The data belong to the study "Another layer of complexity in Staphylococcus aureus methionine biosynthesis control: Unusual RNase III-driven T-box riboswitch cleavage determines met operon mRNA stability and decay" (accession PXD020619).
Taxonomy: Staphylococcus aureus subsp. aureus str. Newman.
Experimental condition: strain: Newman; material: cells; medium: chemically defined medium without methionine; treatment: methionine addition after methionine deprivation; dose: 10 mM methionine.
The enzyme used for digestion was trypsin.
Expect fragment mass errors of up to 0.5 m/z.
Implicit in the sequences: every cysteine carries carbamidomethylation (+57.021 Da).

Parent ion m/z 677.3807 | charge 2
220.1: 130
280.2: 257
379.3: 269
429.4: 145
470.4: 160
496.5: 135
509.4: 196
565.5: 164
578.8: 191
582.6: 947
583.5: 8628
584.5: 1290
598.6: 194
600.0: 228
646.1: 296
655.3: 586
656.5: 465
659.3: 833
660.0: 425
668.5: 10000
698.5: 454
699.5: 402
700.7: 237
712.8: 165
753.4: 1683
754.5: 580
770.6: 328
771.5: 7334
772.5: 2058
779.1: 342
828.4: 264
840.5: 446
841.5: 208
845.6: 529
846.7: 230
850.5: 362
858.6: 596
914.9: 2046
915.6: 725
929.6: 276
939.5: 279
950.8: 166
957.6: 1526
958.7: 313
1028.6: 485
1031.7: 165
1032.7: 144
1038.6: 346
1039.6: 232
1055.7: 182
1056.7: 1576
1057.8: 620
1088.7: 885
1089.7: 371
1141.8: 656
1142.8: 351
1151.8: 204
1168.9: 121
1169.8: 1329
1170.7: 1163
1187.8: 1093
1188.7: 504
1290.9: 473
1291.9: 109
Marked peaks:
496.5 → y(4)
583.5 → y(5)
698.5 → y(6)
845.6 → y(7)
1088.7 → y(9)
1187.8 → y(10)
509.4 → b(4)
771.5 → b(6)
858.6 → b(7)
957.6 → b(8)
1056.7 → b(9)
1169.8 → b(10)
379.3 → y(3)-H2O
565.5 → y(5)-H2O
753.4 → b(6)-H2O
840.5 → b(7)-H2O
939.5 → b(8)-H2O
1038.6 → b(9)-H2O
1151.8 → b(10)-H2O
929.6 → a(8)
1028.6 → a(9)
1141.8 → a(10)
668.5 → p-H2O²⁺
584.5 → y(5) isotope
772.5 → b(6) isotope
846.7 → y(7) isotope
958.7 → b(8) isotope
1057.8 → b(9) isotope
1089.7 → y(9) isotope
1188.7 → y(10) isotope
Best match: R(+10.01)VGWFDSVVLR(+10.01)
How sure: secure, 99%
Molecular formula: C50[13C]12H96N10[15N]8O15
Calculated mass: 1352.7468 Da
Explained intensity: 77%
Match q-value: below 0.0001
Protein: Adenylosuccinate synthetase (purA, P65884)
Species: Staphylococcus aureus
Neutral mass: 1352.747 Da